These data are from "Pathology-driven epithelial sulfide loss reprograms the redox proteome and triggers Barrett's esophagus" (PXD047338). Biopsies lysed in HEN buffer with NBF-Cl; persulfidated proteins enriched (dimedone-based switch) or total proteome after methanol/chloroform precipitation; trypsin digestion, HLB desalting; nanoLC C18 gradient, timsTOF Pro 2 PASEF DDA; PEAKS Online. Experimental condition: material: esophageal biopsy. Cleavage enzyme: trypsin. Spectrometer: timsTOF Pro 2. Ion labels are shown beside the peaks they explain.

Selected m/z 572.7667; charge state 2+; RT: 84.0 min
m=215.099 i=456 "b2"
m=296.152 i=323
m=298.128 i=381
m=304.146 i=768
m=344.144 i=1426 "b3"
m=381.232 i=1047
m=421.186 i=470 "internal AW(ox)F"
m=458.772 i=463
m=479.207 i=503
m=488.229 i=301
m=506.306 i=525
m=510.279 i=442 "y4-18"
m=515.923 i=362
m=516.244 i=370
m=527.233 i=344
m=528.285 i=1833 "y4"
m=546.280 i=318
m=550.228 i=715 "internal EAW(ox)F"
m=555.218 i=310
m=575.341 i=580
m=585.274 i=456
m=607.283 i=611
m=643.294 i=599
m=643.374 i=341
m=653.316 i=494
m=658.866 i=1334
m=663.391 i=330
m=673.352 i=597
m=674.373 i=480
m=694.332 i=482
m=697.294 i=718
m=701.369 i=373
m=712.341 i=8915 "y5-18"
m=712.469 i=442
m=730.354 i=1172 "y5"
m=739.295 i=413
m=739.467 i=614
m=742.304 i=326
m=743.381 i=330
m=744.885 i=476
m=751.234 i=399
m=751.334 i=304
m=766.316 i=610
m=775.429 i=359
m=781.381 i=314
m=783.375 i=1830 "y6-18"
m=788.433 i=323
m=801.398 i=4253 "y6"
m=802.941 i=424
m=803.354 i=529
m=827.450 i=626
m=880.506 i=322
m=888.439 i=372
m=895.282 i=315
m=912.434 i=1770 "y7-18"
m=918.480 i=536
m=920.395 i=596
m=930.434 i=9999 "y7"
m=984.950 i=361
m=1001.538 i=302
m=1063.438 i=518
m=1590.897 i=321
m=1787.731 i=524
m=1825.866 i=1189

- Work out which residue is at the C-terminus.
  Lysine, written K.

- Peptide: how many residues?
  The peptide has 9 residues.

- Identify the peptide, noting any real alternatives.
  DVEAW(ox)FFSK - 0.90

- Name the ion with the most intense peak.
  The identity of the m/z 930.434 peak is y7: the last 7 residues (EAWFFSK), charge 1+.